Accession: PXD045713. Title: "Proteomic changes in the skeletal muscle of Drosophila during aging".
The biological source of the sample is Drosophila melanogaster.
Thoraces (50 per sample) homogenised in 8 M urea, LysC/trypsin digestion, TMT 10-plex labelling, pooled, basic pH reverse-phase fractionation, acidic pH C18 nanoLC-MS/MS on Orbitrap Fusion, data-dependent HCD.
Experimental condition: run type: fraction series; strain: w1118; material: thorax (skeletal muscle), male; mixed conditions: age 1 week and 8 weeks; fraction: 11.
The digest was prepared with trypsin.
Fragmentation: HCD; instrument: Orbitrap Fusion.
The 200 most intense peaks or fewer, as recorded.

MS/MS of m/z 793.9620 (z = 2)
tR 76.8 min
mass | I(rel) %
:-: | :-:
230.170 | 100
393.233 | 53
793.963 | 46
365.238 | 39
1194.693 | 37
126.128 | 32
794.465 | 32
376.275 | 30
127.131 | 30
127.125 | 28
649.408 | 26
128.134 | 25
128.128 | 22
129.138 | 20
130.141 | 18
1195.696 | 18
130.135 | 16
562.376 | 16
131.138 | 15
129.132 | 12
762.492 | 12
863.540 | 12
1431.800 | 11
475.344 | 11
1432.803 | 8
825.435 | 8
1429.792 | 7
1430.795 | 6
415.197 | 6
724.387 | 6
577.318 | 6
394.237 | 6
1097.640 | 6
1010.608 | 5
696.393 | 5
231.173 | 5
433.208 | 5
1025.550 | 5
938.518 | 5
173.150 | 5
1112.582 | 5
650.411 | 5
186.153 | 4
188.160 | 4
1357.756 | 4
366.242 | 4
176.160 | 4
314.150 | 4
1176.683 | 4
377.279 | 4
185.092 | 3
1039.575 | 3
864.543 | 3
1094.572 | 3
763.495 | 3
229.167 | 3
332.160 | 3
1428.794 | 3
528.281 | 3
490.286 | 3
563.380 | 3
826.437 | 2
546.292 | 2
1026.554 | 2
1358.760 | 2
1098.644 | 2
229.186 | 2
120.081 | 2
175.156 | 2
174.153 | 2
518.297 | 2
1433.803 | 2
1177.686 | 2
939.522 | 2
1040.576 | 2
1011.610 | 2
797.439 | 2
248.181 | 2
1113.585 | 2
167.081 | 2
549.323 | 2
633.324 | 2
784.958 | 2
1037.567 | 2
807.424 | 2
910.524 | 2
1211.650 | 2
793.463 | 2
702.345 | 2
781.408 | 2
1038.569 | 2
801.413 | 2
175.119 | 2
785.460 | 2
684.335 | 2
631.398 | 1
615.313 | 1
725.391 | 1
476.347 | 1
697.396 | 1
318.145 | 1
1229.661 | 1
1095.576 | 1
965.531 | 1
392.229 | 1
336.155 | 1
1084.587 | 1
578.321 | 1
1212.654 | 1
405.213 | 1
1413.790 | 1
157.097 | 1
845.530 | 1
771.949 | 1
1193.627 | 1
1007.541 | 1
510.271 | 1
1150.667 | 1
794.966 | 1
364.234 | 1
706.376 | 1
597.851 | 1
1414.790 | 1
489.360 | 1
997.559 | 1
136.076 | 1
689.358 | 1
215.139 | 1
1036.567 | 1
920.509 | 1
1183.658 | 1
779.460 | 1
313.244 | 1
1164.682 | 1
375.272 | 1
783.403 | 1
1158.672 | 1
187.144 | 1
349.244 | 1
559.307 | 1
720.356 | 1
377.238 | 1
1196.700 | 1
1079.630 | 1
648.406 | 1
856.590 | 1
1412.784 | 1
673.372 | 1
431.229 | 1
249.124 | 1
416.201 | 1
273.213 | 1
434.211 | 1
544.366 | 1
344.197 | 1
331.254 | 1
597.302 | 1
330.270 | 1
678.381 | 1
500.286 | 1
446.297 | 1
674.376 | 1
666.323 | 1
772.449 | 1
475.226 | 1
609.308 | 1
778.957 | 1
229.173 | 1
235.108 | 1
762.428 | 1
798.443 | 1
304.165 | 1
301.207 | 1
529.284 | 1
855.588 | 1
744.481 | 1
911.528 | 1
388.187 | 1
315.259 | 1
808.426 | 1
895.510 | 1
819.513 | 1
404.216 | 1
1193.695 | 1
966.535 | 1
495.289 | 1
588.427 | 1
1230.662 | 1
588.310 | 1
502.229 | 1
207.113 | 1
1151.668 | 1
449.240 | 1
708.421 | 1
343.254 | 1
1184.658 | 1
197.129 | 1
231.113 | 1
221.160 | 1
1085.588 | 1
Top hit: [TMT6plex]-YPSFTLSSVK[TMT6plex]
Estimated probability: 0.99
Mods: a TMT 6/10/11-plex tag on the N-terminus and a TMT 6/10/11-plex tag on K10
Chemical formula: C69[13C]8H121N13[15N]2O20
Precursor mass error: -1.7 ppm
Intensity explained: 85%
Bond coverage: 9 of 9
Order not shown by the fragments: none
Fragment ions:
imm F 120.081
reporter 126.128
reporter 127.125
reporter 127.131
reporter 128.128
reporter 128.134
reporter 129.132
reporter 129.138
reporter 130.135
reporter 130.141
reporter 131.138
imm Y 136.076
internal PS-CO 157.097
internal PS-H2O 167.081
internal PS 185.092
internal TL-CO 187.144
internal TL-H2O 197.129
internal SF-CO 207.113
internal TL 215.139
cleaved tag 230.170
internal FT-H2O 231.113
cleaved tag iso1 231.173
internal SF 235.108
internal FT 249.124
internal PSF-H2O 314.150
internal SFT-H2O 318.145
internal PSF 332.160
internal SFT 336.155
a1 365.238
a1 iso1 366.242
y1 376.275
y1 iso1 377.279
b1 393.233
b1 iso1 394.237
internal PSFT 433.208
internal PSFT iso1 434.211
internal SFTL 449.240
y2 475.344
y2 iso1 476.347
b2 490.286
y3-H2O 544.366
internal PSFTL 546.292
y8^2 549.323
b3-H2O 559.307
y3 562.376
y3 iso1 563.380
b3 577.318
b3 iso1 578.321
y9^2 597.851
y4-H2O 631.398
internal PSFTLS 633.324
y4 649.408
y4 iso1 650.411
a4 696.393
a4 iso1 697.396
b4-H2O 706.376
b4 724.387
b4 iso1 725.391
y5-H2O 744.481
y5 762.492
y5 iso1 763.495
prec-H2O^2 784.958
prec-H2O^2 iso1 785.460
prec^2 793.963
prec^2 iso1 794.465
prec^2 iso2 794.966
a5 797.439
a5 iso1 798.443
b5-H2O 807.424
b5-H2O iso1 808.426
b5 825.435
b5 iso1 826.437
y6-H2O 845.530
y6 863.540
y6 iso1 864.543
a6 910.524
a6 iso1 911.528
b6-H2O 920.509
b6 938.518
b6 iso1 939.522
a7 997.559
b7-H2O 1007.541
y7 1010.608
y7 iso1 1011.610
b7 1025.550
b7 iso1 1026.554
y8-H2O 1079.630
a8 1084.587
a8 iso1 1085.588
b8-H2O 1094.572
b8-H2O iso1 1095.576
y8 1097.640
y8 iso1 1098.644
b8 1112.582
b8 iso1 1113.585
y9-H2O 1176.683
y9-H2O iso1 1177.686
a9 1183.658
a9 iso1 1184.658
y9 1194.693
y9 iso1 1195.696
y9 iso2 1196.700
b9 1211.650
b9 iso1 1212.654